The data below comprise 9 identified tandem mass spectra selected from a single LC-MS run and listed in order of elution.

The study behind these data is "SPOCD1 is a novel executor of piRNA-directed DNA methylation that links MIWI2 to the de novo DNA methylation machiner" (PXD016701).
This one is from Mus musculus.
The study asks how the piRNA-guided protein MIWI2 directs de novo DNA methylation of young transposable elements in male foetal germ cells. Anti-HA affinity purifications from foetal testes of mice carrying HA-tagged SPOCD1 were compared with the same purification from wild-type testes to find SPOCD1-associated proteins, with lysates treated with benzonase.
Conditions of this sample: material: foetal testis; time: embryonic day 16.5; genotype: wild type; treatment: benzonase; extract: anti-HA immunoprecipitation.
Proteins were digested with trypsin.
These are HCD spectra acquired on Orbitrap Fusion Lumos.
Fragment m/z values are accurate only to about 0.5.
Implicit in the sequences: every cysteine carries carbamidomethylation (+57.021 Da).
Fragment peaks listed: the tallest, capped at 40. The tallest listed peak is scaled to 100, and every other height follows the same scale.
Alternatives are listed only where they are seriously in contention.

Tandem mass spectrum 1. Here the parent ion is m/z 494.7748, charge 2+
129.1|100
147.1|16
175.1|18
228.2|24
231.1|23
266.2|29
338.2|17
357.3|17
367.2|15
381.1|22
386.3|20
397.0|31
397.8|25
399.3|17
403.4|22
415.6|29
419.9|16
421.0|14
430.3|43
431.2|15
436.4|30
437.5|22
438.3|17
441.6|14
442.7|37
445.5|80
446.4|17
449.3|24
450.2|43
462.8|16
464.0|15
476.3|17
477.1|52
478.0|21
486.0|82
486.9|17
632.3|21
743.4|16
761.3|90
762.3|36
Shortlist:
  VKENDQKK	confident, 99%
Molecular formula: C41H73N13O15
Monoisotopic mass: 987.5349 Da
Bonds covered: 5 of 7
Peak labels:
129.1|100 <y(1)-H2O+>
147.1|16 <y(1)+>
175.1|18 <none>
228.2|24 <b(2)+>
231.1|23 <none>
266.2|29 <none>
338.2|17 <none>
357.3|17 <b(3)+>
367.2|15 <none>
381.1|22 <y(6)++>
386.3|20 <y(3)-NH3+>
397.0|31 <none>
397.8|25 <none>
399.3|17 <none>
403.4|22 <y(3)+>
415.6|29 <none>
419.9|16 <none>
421.0|14 <none>
430.3|43 <none>
431.2|15 <none>
436.4|30 <none>
437.5|22 <none>
438.3|17 <none>
441.6|14 <none>
442.7|37 <none>
445.5|80 <y(7)++>
446.4|17 <none>
449.3|24 <none>
450.2|43 <none>
462.8|16 <none>
464.0|15 <none>
476.3|17 <none>
477.1|52 <none>
478.0|21 <none>
486.0|82 <prec-H2O++>
486.9|17 <none>
632.3|21 <y(5)+>
743.4|16 <y(6)-H2O+>
761.3|90 <y(6)+>
762.3|36 <y(6)+ isotope>

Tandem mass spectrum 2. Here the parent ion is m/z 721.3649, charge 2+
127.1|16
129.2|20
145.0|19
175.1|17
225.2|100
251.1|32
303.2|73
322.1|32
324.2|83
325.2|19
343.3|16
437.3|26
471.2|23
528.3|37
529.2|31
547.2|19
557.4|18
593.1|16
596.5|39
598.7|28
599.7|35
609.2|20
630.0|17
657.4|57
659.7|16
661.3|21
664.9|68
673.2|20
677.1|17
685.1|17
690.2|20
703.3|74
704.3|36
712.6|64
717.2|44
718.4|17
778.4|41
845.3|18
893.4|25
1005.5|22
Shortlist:
  SHVLCKGELDQR	confident, 99%
Molecular formula: C59H100N20O20S
Monoisotopic mass: 1440.7143 Da
Bonds covered: 7 of 11
Peak labels:
127.1|16 <none>
129.2|20 <none>
145.0|19 <none>
175.1|17 <y(1)+>
225.2|100 <b(2)+>
251.1|32 <none>
303.2|73 <y(2)+>
322.1|32 <none>
324.2|83 <b(3)+>
325.2|19 <none>
343.3|16 <none>
437.3|26 <b(4)+>
471.2|23 <none>
528.3|37 <none>
529.2|31 <none>
547.2|19 <none>
557.4|18 <none>
593.1|16 <none>
596.5|39 <none>
598.7|28 <none>
599.7|35 <none>
609.2|20 <none>
630.0|17 <none>
657.4|57 <none>
659.7|16 <none>
661.3|21 <none>
664.9|68 <none>
673.2|20 <none>
677.1|17 <none>
685.1|17 <none>
690.2|20 <none>
703.3|74 <none>
704.3|36 <none>
712.6|64 <prec-H2O++>
717.2|44 <y(6)+>
718.4|17 <y(6)+ isotope>
778.4|41 <none>
845.3|18 <y(7)+>
893.4|25 <b(8)-H2O+>
1005.5|22 <y(8)+>

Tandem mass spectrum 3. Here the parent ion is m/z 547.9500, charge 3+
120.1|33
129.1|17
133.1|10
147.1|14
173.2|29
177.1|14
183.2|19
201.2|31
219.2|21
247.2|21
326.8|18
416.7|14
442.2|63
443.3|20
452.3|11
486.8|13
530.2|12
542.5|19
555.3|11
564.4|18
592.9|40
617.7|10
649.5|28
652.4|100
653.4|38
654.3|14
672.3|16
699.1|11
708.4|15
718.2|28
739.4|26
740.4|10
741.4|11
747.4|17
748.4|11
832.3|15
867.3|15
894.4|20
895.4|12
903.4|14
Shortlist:
  ELRGSECASPLPGLR	confident, 99%
Molecular formula: C68H116N22O23S
Monoisotopic mass: 1640.8304 Da
Bonds covered: 7 of 14
Peak labels:
120.1|33 <none>
129.1|17 <none>
133.1|10 <none>
147.1|14 <none>
173.2|29 <y(3)++>
177.1|14 <none>
183.2|19 <none>
201.2|31 <none>
219.2|21 <none>
247.2|21 <none>
326.8|18 <y(6)++>
416.7|14 <b(7)++>
442.2|63 <y(4)+>
443.3|20 <y(4)+ isotope>
452.3|11 <b(8)++>
486.8|13 <b(9)-H2O++>
530.2|12 <none>
542.5|19 <none>
555.3|11 <y(5)+>
564.4|18 <none>
592.9|40 <none>
617.7|10 <none>
649.5|28 <b(12)++>
652.4|100 <y(6)+>
653.4|38 <y(6)+ isotope>
654.3|14 <none>
672.3|16 <b(6)+>
699.1|11 <none>
708.4|15 <none>
718.2|28 <none>
739.4|26 <y(7)+>
740.4|10 <y(7)+ isotope>
741.4|11 <none>
747.4|17 <none>
748.4|11 <none>
832.3|15 <b(7)+>
867.3|15 <none>
894.4|20 <none>
895.4|12 <none>
903.4|14 <b(8)+>

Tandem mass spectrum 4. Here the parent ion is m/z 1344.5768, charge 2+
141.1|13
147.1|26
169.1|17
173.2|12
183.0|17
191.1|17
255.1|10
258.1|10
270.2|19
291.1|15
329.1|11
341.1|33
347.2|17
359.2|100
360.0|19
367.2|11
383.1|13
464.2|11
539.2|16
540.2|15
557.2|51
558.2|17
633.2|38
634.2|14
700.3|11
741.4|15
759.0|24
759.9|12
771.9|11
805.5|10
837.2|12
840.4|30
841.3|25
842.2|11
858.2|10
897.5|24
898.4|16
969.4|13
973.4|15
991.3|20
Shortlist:
  ATDAPCCSGAPSTGTAGQTGPGEPTPATA	probable, 90%
Molecular formula: C107H170N32O45S2
Monoisotopic mass: 2687.1439 Da
Bonds covered: 6 of 28
Peak labels:
141.1|13 <none>
147.1|26 <none>
169.1|17 <none>
173.2|12 <b(2)+>
183.0|17 <none>
191.1|17 <y(2)+>
255.1|10 <none>
258.1|10 <none>
270.2|19 <b(3)-H2O+>
291.1|15 <none>
329.1|11 <none>
341.1|33 <b(4)-H2O+>
347.2|17 <none>
359.2|100 <y(4)+ or b(4)+>
360.0|19 <none>
367.2|11 <none>
383.1|13 <none>
464.2|11 <none>
539.2|16 <none>
540.2|15 <none>
557.2|51 <y(6)+>
558.2|17 <y(6)+ isotope>
633.2|38 <none>
634.2|14 <none>
700.3|11 <none>
741.4|15 <none>
759.0|24 <none>
759.9|12 <none>
771.9|11 <none>
805.5|10 <none>
837.2|12 <none>
840.4|30 <y(9)+>
841.3|25 <none>
842.2|11 <none>
858.2|10 <none>
897.5|24 <y(10)+>
898.4|16 <y(10)+ isotope>
969.4|13 <none>
973.4|15 <b(10)-H2O+>
991.3|20 <b(10)+>

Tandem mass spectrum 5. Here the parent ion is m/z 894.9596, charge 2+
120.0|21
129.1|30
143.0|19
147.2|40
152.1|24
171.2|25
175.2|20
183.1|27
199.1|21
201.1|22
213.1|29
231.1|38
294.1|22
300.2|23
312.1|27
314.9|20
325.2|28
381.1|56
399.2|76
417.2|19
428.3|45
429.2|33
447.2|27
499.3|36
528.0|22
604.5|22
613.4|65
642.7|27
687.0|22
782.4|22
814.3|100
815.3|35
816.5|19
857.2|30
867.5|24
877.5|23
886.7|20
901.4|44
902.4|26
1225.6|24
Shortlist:
  ETVSFPLNSPGQQSGLK	probable, 90%
Molecular formula: C78H125N21O27
Monoisotopic mass: 1787.9054 Da
Bonds covered: 6 of 16
Peak labels:
120.0|21 <immonium F>
129.1|30 <y(1)-H2O+>
143.0|19 <none>
147.2|40 <y(1)+>
152.1|24 <none>
171.2|25 <none>
175.2|20 <none>
183.1|27 <none>
199.1|21 <none>
201.1|22 <none>
213.1|29 <b(2)-H2O+>
231.1|38 <b(2)+>
294.1|22 <none>
300.2|23 <y(3)-NH3+>
312.1|27 <b(3)-H2O+>
314.9|20 <none>
325.2|28 <none>
381.1|56 <none>
399.2|76 <b(4)-H2O+>
417.2|19 <b(4)+>
428.3|45 <none>
429.2|33 <none>
447.2|27 <none>
499.3|36 <y(10)-H2O++>
528.0|22 <none>
604.5|22 <y(12)-H2O++>
613.4|65 <y(12)++>
642.7|27 <none>
687.0|22 <y(13)++>
782.4|22 <none>
814.3|100 <y(8)+>
815.3|35 <y(8)+ isotope>
816.5|19 <none>
857.2|30 <none>
867.5|24 <none>
877.5|23 <none>
886.7|20 <prec-NH3++>
901.4|44 <y(9)+>
902.4|26 <y(9)+ isotope>
1225.6|24 <y(12)+>

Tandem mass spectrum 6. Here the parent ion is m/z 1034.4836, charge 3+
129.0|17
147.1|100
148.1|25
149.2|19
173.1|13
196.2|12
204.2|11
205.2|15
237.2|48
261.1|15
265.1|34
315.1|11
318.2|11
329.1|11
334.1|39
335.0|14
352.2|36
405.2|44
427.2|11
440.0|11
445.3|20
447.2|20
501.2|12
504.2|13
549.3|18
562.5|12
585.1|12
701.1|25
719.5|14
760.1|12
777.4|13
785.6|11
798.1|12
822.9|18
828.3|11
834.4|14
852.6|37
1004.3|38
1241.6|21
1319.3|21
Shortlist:
  TYSIGVCTAAAGLDQEGCKDGGVCLLSGNK	probable, 90%
Molecular formula: C127H209N37O47S3
Monoisotopic mass: 3100.4264 Da
Bonds covered: 8 of 29
Peak labels:
129.0|17 <none>
147.1|100 <y(1)+>
148.1|25 <none>
149.2|19 <none>
173.1|13 <none>
196.2|12 <none>
204.2|11 <none>
205.2|15 <none>
237.2|48 <a(2)+>
261.1|15 <y(2)+>
265.1|34 <b(2)+>
315.1|11 <none>
318.2|11 <y(3)+>
329.1|11 <none>
334.1|39 <b(3)-H2O+>
335.0|14 <none>
352.2|36 <b(3)+>
405.2|44 <y(4)+>
427.2|11 <none>
440.0|11 <none>
445.3|20 <none>
447.2|20 <b(4)-H2O+>
501.2|12 <y(5)-NH3+>
504.2|13 <b(5)-H2O+>
549.3|18 <none>
562.5|12 <none>
585.1|12 <none>
701.1|25 <none>
719.5|14 <none>
760.1|12 <none>
777.4|13 <none>
785.6|11 <none>
798.1|12 <none>
822.9|18 <none>
828.3|11 <none>
834.4|14 <none>
852.6|37 <none>
1004.3|38 <y(19)++>
1241.6|21 <none>
1319.3|21 <y(26)++>

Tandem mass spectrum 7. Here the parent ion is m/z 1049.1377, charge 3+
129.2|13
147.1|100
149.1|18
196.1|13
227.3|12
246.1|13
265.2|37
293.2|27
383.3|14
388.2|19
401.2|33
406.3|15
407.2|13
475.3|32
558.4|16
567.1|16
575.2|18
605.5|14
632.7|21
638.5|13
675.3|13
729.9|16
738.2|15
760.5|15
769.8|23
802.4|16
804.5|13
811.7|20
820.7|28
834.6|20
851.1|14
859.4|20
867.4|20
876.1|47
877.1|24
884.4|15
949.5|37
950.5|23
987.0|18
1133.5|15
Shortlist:
  EYLAECRDQEDEETIMPSPTFSELQK	probable, 90%
Molecular formula: C133H205N33O51S2
Monoisotopic mass: 3144.3904 Da
Bonds covered: 9 of 25
Peak labels:
129.2|13 <none>
147.1|100 <y(1)+>
149.1|18 <none>
196.1|13 <none>
227.3|12 <none>
246.1|13 <none>
265.2|37 <a(2)+>
293.2|27 <b(2)+>
383.3|14 <none>
388.2|19 <y(3)+>
401.2|33 <none>
406.3|15 <b(3)+>
407.2|13 <none>
475.3|32 <y(8)++>
558.4|16 <none>
567.1|16 <none>
575.2|18 <none>
605.5|14 <none>
632.7|21 <y(11)++>
638.5|13 <none>
675.3|13 <none>
729.9|16 <none>
738.2|15 <none>
760.5|15 <none>
769.8|23 <b(12)++>
802.4|16 <none>
804.5|13 <y(14)++>
811.7|20 <none>
820.7|28 <none>
834.6|20 <b(13)++>
851.1|14 <none>
859.4|20 <none>
867.4|20 <none>
876.1|47 <b(14)-H2O++>
877.1|24 <none>
884.4|15 <none>
949.5|37 <y(8)+>
950.5|23 <y(8)+ isotope>
987.0|18 <none>
1133.5|15 <y(10)+>

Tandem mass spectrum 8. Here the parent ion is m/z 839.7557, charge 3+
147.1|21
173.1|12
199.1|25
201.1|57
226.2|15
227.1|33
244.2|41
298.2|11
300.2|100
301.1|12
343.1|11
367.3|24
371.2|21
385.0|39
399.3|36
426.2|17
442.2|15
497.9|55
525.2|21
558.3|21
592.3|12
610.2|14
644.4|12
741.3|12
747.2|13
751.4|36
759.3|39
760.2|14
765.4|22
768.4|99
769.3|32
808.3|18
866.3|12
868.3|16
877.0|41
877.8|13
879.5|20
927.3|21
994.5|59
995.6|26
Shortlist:
  AEVVPTPAPQTDAMDPEPLSQVPK	probable, 90%
Molecular formula: C110H177N27O38S
Monoisotopic mass: 2516.2469 Da
Bonds covered: 10 of 23
Peak labels:
147.1|21 <y(1)+>
173.1|12 <a(2)+>
199.1|25 <none>
201.1|57 <b(2)+>
226.2|15 <y(2)-H2O+>
227.1|33 <y(2)-NH3+>
244.2|41 <y(2)+>
298.2|11 <none>
300.2|100 <b(3)+>
301.1|12 <none>
343.1|11 <y(3)+>
367.3|24 <none>
371.2|21 <a(4)+>
385.0|39 <y(7)++>
399.3|36 <b(4)+>
426.2|17 <none>
442.2|15 <none>
497.9|55 <y(9)++>
525.2|21 <none>
558.3|21 <y(5)+>
592.3|12 <none>
610.2|14 <none>
644.4|12 <none>
741.3|12 <none>
747.2|13 <none>
751.4|36 <y(7)-NH3+>
759.3|39 <none>
760.2|14 <none>
765.4|22 <b(8)+>
768.4|99 <y(7)+>
769.3|32 <y(7)+ isotope>
808.3|18 <none>
866.3|12 <b(17)-H2O++>
868.3|16 <none>
877.0|41 <y(16)++>
877.8|13 <none>
879.5|20 <y(8)-H2O+>
927.3|21 <none>
994.5|59 <y(9)+>
995.6|26 <y(9)+ isotope>

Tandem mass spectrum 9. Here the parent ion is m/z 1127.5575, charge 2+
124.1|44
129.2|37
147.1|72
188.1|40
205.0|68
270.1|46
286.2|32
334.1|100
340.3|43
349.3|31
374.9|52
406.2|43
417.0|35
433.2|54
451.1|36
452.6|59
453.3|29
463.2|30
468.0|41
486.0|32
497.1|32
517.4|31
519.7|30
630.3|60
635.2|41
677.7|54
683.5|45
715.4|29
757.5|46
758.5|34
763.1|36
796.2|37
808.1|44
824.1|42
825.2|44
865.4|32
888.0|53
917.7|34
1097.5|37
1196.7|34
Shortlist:
  GM[+15.9949]EFPSTYEVGPGQQLGSILK	probable, 90%
Molecular formula: C100H156N24O33S
Monoisotopic mass: 2253.0987 Da
Bonds covered: 7 of 20
Peak labels:
124.1|44 <none>
129.2|37 <y(1)-H2O+>
147.1|72 <y(1)+>
188.1|40 <none>
205.0|68 <b(2)+>
270.1|46 <none>
286.2|32 <none>
334.1|100 <b(3)+>
340.3|43 <none>
349.3|31 <none>
374.9|52 <none>
406.2|43 <none>
417.0|35 <none>
433.2|54 <none>
451.1|36 <none>
452.6|59 <none>
453.3|29 <a(4)+>
463.2|30 <none>
468.0|41 <none>
486.0|32 <none>
497.1|32 <none>
517.4|31 <y(5)+>
519.7|30 <none>
630.3|60 <y(6)+>
635.2|41 <none>
677.7|54 <none>
683.5|45 <none>
715.4|29 <none>
757.5|46 <none>
758.5|34 <none>
763.1|36 <none>
796.2|37 <none>
808.1|44 <none>
824.1|42 <none>
825.2|44 <none>
865.4|32 <none>
888.0|53 <none>
917.7|34 <none>
1097.5|37 <y(11)+>
1196.7|34 <y(12)+>